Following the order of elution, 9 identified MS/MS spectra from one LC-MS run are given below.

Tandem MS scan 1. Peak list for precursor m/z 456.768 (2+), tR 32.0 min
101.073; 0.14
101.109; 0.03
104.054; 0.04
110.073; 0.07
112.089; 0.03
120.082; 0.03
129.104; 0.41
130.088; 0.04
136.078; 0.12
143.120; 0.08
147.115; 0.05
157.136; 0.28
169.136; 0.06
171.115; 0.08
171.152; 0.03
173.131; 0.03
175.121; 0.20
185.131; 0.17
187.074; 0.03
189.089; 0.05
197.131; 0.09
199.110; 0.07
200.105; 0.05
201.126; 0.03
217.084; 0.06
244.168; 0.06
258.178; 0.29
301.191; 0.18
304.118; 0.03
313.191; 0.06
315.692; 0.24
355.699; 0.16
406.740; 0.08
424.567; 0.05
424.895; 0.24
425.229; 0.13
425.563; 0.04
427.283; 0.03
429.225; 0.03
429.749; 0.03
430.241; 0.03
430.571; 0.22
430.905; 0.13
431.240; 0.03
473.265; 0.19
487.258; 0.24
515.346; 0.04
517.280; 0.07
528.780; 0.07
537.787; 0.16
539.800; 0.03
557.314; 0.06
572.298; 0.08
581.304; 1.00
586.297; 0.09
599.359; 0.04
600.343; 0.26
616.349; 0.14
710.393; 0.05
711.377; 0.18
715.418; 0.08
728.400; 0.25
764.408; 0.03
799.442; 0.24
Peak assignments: y1 = 147.115 | y2 = 244.168 | y3 = 301.191 | y5 = 487.258 | y6 = 600.343 | y7 = 728.400 | y8 = 799.442 | b2 = 185.131 | b3 = 313.191 | y1-H2O = 129.104 | y1-NH3 = 130.088 | y7-H2O = 710.393 | y7-NH3 = 711.377 | y7-H2O²⁺ = 355.699 | a2 = 157.136 | imm. Q = 101.073 | imm. K = 101.109
Top candidate: LAQLGEGPK
ID confidence: near certain, 99%
Competing matches: none
Modified residues: none; Matched intensity: 37%; Bonds covered: 7 of 8; Observed mass: 911.521 Da

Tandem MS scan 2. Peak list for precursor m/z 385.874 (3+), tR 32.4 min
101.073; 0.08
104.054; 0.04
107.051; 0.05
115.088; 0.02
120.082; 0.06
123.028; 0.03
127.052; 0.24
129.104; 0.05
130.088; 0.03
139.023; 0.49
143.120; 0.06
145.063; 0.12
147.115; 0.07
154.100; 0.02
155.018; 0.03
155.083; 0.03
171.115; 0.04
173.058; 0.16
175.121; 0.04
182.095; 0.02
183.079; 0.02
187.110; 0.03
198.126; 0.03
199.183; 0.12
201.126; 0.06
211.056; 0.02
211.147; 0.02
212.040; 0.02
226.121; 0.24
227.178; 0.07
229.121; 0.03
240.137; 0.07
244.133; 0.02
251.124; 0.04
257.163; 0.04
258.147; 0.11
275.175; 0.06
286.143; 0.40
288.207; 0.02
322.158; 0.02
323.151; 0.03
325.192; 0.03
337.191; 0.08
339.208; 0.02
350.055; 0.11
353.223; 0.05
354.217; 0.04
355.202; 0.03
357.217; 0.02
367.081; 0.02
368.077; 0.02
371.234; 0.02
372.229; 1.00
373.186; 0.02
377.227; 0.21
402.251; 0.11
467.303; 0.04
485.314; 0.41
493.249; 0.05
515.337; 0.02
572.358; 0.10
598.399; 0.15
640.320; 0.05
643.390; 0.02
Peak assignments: y1 = 175.121 | y2 = 322.158 | b3 = 323.151 | y3-CH4SO = 373.186 | imm. M = 104.054
Top candidate: ANHIVALDM[Oxidation]R
ID confidence: very likely, 85%
Competing matches: none
Modified residues: oxidation on M9; Matched intensity: 3%; Bonds covered: 3 of 9; Observed mass: 1154.600 Da

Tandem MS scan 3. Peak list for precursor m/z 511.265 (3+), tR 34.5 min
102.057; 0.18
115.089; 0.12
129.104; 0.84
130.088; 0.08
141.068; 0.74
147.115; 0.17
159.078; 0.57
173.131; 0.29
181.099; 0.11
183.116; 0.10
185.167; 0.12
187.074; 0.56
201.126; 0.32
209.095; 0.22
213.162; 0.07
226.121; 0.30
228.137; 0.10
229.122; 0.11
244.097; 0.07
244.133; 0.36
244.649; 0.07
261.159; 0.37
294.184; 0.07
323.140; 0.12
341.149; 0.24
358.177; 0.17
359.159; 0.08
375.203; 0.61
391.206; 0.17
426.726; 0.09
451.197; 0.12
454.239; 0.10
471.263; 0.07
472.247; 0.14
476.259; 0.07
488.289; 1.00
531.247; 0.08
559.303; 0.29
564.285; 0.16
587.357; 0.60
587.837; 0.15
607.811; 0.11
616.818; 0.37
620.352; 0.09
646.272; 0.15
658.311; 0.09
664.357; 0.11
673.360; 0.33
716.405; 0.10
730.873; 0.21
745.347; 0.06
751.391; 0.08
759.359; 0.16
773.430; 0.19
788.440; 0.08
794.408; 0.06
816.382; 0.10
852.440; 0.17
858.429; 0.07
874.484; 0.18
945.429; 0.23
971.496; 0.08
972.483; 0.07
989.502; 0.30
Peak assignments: y1 = 147.115 | y2 = 261.159 | y3 = 375.203 | y4 = 488.289 | y4²⁺ = 244.649 | y5 = 587.357 | y5²⁺ = 294.184 | y6 = 716.405 | y7 = 773.430 | y9 = 989.502 | y10²⁺ = 559.303 | y11²⁺ = 616.818 | y12²⁺ = 673.360 | y13²⁺ = 730.873 | b2 = 187.074 | b6 = 658.311 | b7 = 759.359 | b8 = 816.382 | b9 = 945.429 | y1-H2O = 129.104 | y1-NH3 = 130.088 | y2-NH3 = 244.133 | y3-NH3 = 358.177 | y4-NH3 = 471.263 | y9-H2O = 971.496 | y9-NH3 = 972.483 | y11-H2O²⁺ = 607.811 | y12-H2O²⁺ = 664.357 | a2 = 159.078 | internal-VL-CO = 185.167 | internal-DI-CO = 201.126 | internal-VL = 213.162 | internal-LN = 228.137 | internal-DI = 229.122 | internal-DKD = 359.159 | internal-DIDK = 472.247 | imm. E = 102.057
Top candidate: ADIDKDTGEVLNNK
ID confidence: near certain, 99%
Competing matches: none
Modified residues: none; Matched intensity: 69%; Bonds covered: 13 of 13; Taxon: Leuconostoc gelidum; Observed mass: 1530.773 Da
Probable co-eluting peptide: QPDQIVTMTKPM[Oxidation]K, charge 3, m/z 511.60; its peaks: b2 = 226.121 | b3 = 341.149 | y3 = 391.206 | y5 = 620.352 | y6 = 751.391 | y7 = 852.440

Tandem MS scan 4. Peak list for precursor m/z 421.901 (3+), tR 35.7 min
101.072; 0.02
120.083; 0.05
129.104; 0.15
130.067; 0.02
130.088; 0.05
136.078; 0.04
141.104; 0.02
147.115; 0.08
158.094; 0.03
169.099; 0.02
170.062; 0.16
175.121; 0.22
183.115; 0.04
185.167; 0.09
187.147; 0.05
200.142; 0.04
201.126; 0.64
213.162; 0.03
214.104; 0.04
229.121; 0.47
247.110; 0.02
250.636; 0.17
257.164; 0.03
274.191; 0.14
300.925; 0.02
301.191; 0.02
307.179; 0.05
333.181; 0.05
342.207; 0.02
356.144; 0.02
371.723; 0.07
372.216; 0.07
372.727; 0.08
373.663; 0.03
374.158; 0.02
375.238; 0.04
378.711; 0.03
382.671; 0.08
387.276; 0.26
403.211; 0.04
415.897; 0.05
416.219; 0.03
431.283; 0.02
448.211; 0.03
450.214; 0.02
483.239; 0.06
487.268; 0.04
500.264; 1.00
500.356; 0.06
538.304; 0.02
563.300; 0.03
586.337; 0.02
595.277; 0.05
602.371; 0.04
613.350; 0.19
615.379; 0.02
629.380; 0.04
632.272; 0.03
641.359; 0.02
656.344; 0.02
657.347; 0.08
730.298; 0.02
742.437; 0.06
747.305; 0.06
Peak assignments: y1 = 175.121 | y2 = 274.191 | y3 = 387.276 | y4 = 500.356 | b6²⁺ = 382.671 | y1-NH3 = 158.094 | y2-NH3 = 257.164 | b5-NH3 = 632.272 | b6-NH3 = 747.305 | b6-H2O²⁺ = 373.663 | b6-NH3²⁺ = 374.158 | a1 = 101.072 | precursor-H2O³⁺ = 415.897 | precursor-NH3³⁺ = 416.219 | imm. Y = 136.078
Top candidate: QYKDNDLLVR
ID confidence: near certain, 99%
Competing matches: none
Modified residues: none; Matched intensity: 20%; Bonds covered: 4 of 9; Observed mass: 1262.681 Da
Probable co-eluting peptide: DLLPNNR, charge 2, m/z 421.24; its peaks: b2 = 229.121 | b3 = 342.207 | y3 = 403.211 | y4 = 500.264 | y5 = 613.350

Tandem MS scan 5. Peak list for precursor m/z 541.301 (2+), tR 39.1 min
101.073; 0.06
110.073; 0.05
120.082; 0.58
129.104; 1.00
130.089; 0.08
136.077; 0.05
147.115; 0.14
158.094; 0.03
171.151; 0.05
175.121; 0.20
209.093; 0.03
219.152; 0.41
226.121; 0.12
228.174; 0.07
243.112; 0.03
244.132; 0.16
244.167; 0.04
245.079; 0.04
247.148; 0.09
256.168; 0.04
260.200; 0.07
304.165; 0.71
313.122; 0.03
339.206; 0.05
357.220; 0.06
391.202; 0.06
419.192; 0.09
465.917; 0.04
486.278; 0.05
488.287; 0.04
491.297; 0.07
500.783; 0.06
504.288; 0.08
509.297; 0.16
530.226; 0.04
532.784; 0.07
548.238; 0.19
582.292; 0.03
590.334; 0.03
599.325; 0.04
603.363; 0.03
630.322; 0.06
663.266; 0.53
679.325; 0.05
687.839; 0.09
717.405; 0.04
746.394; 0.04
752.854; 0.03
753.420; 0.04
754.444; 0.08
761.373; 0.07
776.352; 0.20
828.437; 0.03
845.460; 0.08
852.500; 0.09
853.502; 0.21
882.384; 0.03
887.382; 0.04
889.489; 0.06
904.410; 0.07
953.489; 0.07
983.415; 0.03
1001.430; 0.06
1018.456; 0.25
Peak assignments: y1 = 147.115 | y2 = 260.200 | y8 = 953.489 | y1-H2O = 129.104 | y1-NH3 = 130.089 | precursor-NH3²⁺ = 532.784 | imm. F = 120.082
Top candidate: KGDNFIM[Oxidation]LK
ID confidence: very likely, 90%
Competing matches: none
Modified residues: oxidation on M7; Matched intensity: 27%; Bonds covered: 3 of 8; Observed mass: 1080.587 Da

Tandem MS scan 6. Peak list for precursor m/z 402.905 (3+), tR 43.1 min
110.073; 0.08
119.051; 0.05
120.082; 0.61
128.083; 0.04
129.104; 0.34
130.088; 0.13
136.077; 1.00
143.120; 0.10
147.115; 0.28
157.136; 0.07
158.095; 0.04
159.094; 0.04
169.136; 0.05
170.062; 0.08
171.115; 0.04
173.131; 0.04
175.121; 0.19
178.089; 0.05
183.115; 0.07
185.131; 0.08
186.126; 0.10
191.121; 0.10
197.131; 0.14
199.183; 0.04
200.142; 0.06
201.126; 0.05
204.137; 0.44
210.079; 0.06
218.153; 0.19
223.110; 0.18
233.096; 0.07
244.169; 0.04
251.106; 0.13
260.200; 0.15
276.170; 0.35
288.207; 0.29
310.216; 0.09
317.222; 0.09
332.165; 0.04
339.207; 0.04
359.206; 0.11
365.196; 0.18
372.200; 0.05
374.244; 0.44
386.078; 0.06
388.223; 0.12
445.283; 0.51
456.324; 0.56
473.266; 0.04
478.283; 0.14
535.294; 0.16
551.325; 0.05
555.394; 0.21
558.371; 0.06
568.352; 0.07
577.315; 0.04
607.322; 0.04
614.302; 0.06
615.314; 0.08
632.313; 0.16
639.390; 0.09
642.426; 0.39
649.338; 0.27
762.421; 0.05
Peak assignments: y1 = 147.115 | y2 = 204.137 | y3 = 317.222 | y4 = 374.244 | y5 = 445.283 | y6 = 558.371 | b4 = 388.223 | b5 = 535.294 | b6 = 649.338 | b7 = 762.421 | y1-H2O = 129.104 | y1-NH3 = 130.088 | y2-H2O = 186.126 | b6-NH3 = 632.313 | imm. F = 120.082
Top candidate: KTTGFNIAGLGK
ID confidence: near certain, 99%
Competing matches: none
Modified residues: none; Matched intensity: 38%; Bonds covered: 8 of 11; Observed mass: 1205.693 Da

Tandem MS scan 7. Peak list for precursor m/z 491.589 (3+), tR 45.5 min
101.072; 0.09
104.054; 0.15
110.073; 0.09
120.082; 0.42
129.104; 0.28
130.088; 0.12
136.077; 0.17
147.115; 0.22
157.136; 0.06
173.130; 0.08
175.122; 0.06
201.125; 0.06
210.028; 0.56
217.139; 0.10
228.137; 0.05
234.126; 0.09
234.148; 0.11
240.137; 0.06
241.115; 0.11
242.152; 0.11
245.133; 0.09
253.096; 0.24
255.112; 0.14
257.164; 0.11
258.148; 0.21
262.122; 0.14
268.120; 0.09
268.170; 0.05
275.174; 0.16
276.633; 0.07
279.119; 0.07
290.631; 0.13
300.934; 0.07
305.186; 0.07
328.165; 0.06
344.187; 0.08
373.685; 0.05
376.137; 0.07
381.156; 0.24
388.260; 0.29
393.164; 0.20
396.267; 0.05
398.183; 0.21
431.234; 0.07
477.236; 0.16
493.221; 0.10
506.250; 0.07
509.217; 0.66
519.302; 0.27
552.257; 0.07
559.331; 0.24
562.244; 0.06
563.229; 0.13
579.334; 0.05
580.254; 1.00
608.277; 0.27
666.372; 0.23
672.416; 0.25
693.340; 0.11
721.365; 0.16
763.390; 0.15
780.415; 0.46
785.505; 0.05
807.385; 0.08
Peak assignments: y1 = 147.115 | y2 = 275.174 | y3 = 388.260 | y4 = 519.302 | y5 = 666.372 | y6 = 780.415 | b2 = 253.096 | b3 = 381.156 | b4 = 509.217 | b4²⁺ = 255.112 | b5 = 580.254 | b5²⁺ = 290.631 | b6 = 693.340 | b7 = 807.385 | y1-H2O = 129.104 | y1-NH3 = 130.088 | y2-H2O = 257.164 | y2-NH3 = 258.148 | y6-NH3 = 763.390 | b5-H2O = 562.244 | b5-NH3 = 563.229 | a5 = 552.257 | internal-ML-CO = 217.139 | internal-IN = 228.137 | internal-NF-CO = 234.126 | internal-LQ = 242.152 | internal-ML = 245.133 | internal-NF = 262.122 | internal-FM = 279.119 | internal-QQA = 328.165 | internal-NFM = 393.164 | internal-INFM = 506.250 | imm. Q = 101.072 | imm. M = 104.054 | imm. H = 110.073 | imm. F = 120.082
Top candidate: DHQQAINFMLQK
ID confidence: near certain, 99%
Competing matches: none
Modified residues: none; Matched intensity: 68%; Bonds covered: 10 of 11; Observed mass: 1471.745 Da

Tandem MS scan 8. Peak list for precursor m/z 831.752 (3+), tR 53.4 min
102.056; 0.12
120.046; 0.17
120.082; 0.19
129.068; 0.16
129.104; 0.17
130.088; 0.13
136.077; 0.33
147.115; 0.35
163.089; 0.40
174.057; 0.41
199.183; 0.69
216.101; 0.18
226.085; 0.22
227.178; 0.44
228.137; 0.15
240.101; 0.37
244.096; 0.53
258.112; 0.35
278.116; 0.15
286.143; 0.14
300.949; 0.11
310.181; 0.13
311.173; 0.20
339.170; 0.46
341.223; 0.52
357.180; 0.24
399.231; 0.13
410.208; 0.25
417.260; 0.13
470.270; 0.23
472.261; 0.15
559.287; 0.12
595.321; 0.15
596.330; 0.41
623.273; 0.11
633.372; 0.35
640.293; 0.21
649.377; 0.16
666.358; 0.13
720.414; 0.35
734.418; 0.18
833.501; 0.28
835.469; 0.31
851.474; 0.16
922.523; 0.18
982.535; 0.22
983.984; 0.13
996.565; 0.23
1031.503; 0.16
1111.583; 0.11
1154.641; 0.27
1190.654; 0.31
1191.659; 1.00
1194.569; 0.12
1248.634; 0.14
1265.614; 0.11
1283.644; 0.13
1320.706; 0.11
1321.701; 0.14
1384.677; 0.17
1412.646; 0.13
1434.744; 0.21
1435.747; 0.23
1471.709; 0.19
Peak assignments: y1 = 147.115 | y2 = 310.181 | y9 = 1031.503 | y10 = 1194.569 | y11 = 1265.614 | y12 = 1412.646 | y17²⁺ = 983.984 | b2 = 258.112 | b3 = 357.180 | y1-H2O = 129.104 | y1-NH3 = 130.088 | b2-H2O = 240.101 | b3-H2O = 339.170 | b4-H2O = 410.208 | a1 = 102.056 | internal-AVD = 286.143 | internal-AVDL = 399.231 | imm. Y = 136.077
Top candidate: EQVAVDLNVIM[Oxidation]AYGNNAHDIYK
ID confidence: very likely, 90%
Competing matches: none
Modified residues: oxidation on M11; Matched intensity: 25%; Bonds covered: 9 of 21; Observed mass: 2492.234 Da

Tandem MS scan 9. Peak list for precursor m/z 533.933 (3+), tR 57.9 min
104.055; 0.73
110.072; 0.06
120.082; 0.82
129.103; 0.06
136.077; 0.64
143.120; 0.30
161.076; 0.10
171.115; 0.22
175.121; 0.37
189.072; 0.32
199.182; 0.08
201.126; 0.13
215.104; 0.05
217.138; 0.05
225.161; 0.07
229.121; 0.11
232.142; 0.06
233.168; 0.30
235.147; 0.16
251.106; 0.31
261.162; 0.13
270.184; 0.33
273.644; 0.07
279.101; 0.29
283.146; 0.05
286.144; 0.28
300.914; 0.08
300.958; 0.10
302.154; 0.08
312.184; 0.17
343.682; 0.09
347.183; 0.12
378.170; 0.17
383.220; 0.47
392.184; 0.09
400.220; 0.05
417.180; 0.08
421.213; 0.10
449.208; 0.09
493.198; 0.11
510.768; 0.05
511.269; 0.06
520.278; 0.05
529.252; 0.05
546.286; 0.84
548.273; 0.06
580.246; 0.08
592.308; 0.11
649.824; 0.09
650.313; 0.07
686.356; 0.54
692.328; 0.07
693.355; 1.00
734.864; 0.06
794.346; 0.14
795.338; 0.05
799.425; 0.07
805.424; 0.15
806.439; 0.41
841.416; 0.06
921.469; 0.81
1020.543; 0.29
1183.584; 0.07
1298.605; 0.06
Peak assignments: y1 = 175.121 | y2 = 312.184 | y3 = 383.220 | y4 = 546.286 | y4²⁺ = 273.644 | y5 = 693.355 | y5²⁺ = 347.183 | y6 = 806.439 | y7 = 921.469 | y8 = 1020.543 | y8²⁺ = 510.768 | y9 = 1183.584 | y9²⁺ = 592.308 | y10 = 1298.605 | y10²⁺ = 649.824 | y12²⁺ = 734.864 | b2 = 189.072 | b3 = 302.154 | b4 = 417.180 | b5 = 580.246 | b7 = 794.346 | y4-NH3 = 529.252 | a2 = 161.076 | internal-GL-CO = 143.120 | internal-GL = 171.115 | internal-LD-CO = 201.126 | internal-VD = 215.104 | internal-LD = 229.121 | internal-IF-CO = 233.168 | internal-DY-CO = 251.106 | internal-IF = 261.162 | internal-DY = 279.101 | internal-GLD = 286.144 | internal-DYV = 378.170 | internal-LDY = 392.184 | internal-GLDY = 449.208 | internal-DYVD = 493.198 | imm. M = 104.055 | imm. H = 110.072 | imm. F = 120.082 | imm. Y = 136.077 | y8²⁺ iso1 = 511.269
Top candidate: MGLDYVDIFYAHR
ID confidence: near certain, 99%
Competing matches: none
Modified residues: none; Matched intensity: 82%; Bonds covered: 12 of 12; Observed mass: 1598.777 Da

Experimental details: Digested with trypsin. Spectra from Q Exactive HF-X, fragmentation method HCD.